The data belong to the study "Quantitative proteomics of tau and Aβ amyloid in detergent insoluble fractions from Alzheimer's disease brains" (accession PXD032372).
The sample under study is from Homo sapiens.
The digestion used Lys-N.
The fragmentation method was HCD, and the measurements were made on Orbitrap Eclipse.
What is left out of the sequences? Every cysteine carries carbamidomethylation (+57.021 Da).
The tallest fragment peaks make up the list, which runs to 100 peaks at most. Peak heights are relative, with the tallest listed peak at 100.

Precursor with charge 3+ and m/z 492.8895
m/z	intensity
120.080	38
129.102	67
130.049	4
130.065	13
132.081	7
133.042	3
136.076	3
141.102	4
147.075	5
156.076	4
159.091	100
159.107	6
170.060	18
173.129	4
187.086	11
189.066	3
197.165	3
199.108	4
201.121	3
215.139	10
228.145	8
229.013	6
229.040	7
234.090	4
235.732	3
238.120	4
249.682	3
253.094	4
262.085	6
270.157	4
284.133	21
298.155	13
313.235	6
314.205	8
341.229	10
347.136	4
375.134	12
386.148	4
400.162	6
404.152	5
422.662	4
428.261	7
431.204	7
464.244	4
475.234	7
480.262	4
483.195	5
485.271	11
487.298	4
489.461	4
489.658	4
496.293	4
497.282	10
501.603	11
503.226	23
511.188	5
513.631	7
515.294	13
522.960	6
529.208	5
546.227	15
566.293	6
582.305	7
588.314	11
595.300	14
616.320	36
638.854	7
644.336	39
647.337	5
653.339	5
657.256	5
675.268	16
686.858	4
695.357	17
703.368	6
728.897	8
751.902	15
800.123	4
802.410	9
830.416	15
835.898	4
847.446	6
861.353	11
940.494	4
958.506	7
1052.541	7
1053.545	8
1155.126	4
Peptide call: KCDVLWEDFHQ
Posterior probability: 99%
Modifications: only the fixed ones
Theoretical neutral mass: 1475.6503 Da
Mass error: -2.5 ppm
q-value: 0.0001
Source protein: Amphiphysin (AMPH, P49418)
Location: 101-111
Species: Homo sapiens
Neutral mass: 1475.647 Da
Explained peaks: imm(F) = 120.080 | y1-NH3 = 130.049 | imm(C(cam)) = 133.042 | y1 = 147.075 | imm(W) = 159.091 | y2 = 284.133 | CDV internal = 375.134 | b3-H2O = 386.148 | DFH internal = 400.162 | b3 = 404.152 | y6-NH3++ = 422.662 | y3 = 431.204 | a4 = 475.234 | b4 = 503.226 | y4-NH3 = 529.208 | y4 = 546.227 | a5 = 588.314 | b5 = 616.320 | y5-H2O = 657.256 | y5 = 675.268 | y6 = 861.353